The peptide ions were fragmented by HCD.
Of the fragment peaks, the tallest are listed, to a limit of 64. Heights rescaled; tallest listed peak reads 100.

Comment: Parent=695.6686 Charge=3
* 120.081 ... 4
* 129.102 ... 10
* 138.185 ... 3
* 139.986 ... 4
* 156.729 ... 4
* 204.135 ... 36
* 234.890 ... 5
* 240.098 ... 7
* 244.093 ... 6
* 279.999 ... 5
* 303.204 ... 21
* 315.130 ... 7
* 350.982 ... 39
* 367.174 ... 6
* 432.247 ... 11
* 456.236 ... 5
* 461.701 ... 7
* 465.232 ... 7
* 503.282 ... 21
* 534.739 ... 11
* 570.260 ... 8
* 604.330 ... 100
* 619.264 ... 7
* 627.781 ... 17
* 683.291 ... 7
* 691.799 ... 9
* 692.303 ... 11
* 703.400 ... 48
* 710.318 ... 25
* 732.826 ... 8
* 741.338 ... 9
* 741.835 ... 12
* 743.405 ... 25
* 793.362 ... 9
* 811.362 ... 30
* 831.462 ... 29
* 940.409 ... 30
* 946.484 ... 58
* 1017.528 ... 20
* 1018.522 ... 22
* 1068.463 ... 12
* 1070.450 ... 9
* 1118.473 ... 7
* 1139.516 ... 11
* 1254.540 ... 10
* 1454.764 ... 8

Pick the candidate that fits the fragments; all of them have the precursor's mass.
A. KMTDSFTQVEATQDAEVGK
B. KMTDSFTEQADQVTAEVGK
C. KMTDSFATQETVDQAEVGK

B, namely KMTDSFTEQADQVTAEVGK. Matched b and y ions stand at 6 for A, 20 for B and 8 for C.

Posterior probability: 99%
Fragment matches:
204.135  y2+
303.204  y3+
432.247  y4+
503.282  y5+
604.330  y6+
703.400  y7+
831.462  y8+
946.484  y9+
1017.528  y10+
710.318  b6+
811.362  b7+
940.409  b8+
1068.463  b9+
534.739  b9++
1139.516  b10+
570.260  b10++
1254.540  b11+
627.781  b11++
691.799  b12++
741.338  b13++
129.102  y1-H2O+
465.232  y9-NH3++
692.303  b6-H2O+
793.362  b7-H2O+
461.701  b8-H2O++
619.264  b11-NH3++
683.291  b12-NH3++
732.826  b13-NH3++
244.093  int. DQ
315.130  int. QAD
120.081  imm F
741.835  b13++ 13C